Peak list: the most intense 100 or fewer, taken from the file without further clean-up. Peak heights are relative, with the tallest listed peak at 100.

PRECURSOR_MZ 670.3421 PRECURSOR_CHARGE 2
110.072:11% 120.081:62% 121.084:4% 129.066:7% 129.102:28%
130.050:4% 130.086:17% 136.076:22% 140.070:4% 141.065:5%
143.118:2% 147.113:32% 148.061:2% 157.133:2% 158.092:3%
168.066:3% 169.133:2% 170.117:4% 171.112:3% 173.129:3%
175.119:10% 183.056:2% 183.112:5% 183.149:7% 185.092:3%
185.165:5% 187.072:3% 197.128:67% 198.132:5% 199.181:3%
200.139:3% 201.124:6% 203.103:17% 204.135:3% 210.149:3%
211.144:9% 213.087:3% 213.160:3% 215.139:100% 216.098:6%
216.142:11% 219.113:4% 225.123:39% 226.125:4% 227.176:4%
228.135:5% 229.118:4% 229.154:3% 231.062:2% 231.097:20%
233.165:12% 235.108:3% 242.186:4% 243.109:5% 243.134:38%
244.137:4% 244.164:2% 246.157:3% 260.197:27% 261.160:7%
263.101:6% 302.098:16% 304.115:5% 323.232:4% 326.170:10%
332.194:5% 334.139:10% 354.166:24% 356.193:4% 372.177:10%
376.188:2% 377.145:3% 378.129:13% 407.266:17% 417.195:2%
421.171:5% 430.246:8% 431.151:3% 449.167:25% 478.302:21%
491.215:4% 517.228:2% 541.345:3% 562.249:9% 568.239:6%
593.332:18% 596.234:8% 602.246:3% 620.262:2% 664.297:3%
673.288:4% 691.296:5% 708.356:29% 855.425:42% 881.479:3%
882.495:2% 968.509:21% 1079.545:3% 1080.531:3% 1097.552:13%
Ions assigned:
147.113: y1 +K
260.197: y2 +L
407.266: y3 +F
478.302: y4 +A
593.332: y5 +D
708.356: y6 +D
855.425: y7 +F
968.509: y8 +L
1097.552: y9 +E
243.134: b2 +EL
372.177: b3 +E
129.102: y1-H2O
130.086: y1-NH3
242.186: y2-H2O
1079.545: y9-H2O
1080.531: y9-NH3
225.123: b2-H2O
354.166: b3-H2O
215.139: a2
187.072: internal DA
219.113: internal AF
231.062: internal DD
233.165: internal LF-CO
235.108: internal FD-CO
261.160: internal LF
263.101: internal FD
302.098: internal DDA
334.139: internal DAF
376.188: internal LFD
378.129: internal FDD
449.167: internal FDDA
491.215: internal LFDD
120.081: immonium F
121.084: immonium F M+1
216.142: a2 M+1
226.125: b2-H2O M+1
244.137: b2 M+1
Possible identities:
  ELELFDDAFLK (99%)
Modified residues: none
Formula: C63H94N12O20
Explained intensity: 64%
Backbone bonds with an ion: 9 of 10
Residues whose order the peaks leave open: E1-L2

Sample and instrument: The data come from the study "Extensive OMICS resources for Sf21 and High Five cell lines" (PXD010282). Species listed for the study: Spodoptera frugiperda and Trichoplusia ni. Experimental condition: strain: Sf21; material: cells; extract: tryptic peptides, high pH reversed-phase prefractionated; method: MaxQuant Andromeda peak list, HCD FTMS. enzyme=trypsin. Fragments with a clear isotope pattern were recalculated as singly charged ions.